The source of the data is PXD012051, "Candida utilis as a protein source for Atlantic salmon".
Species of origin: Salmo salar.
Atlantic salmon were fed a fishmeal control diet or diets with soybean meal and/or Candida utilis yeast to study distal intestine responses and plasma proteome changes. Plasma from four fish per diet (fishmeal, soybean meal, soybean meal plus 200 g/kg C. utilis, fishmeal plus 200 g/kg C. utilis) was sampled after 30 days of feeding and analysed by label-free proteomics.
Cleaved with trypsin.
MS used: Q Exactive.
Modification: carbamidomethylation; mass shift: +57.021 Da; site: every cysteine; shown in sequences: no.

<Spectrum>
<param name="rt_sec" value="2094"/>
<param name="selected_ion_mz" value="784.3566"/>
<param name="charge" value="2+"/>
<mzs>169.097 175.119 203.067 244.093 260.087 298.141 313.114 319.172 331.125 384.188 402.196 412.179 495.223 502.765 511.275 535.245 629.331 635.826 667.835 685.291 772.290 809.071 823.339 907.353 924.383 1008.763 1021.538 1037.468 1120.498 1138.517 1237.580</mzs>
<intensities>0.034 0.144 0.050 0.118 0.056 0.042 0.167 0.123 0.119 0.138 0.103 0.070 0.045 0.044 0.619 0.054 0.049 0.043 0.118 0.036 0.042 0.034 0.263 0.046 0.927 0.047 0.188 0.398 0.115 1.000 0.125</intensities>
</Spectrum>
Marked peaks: 175.119 y1 | 203.067 internal DS | 244.093 b3 | 260.087 internal GDS | 313.114 b4-H2O | 319.172 y3 | 331.125 b4 | 535.245 y5 | 823.339 y7 | 907.353 y8-NH3 | 924.383 y8 | 1037.468 y9 | 1120.498 b11 | 1138.517 y10 | 1237.580 y11
Best match: AGDSVTITCQSESGR - 99%
Modifications: only the fixed ones | Elemental formula: C60H102N20O27S | Theoretical neutral mass: 1566.6944 Da | Share of listed intensity explained: 69% | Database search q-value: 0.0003 | Neutral mass: 1566.699 Da | Stretches of unproven order: A1-D3, C9-Q10, S13-G14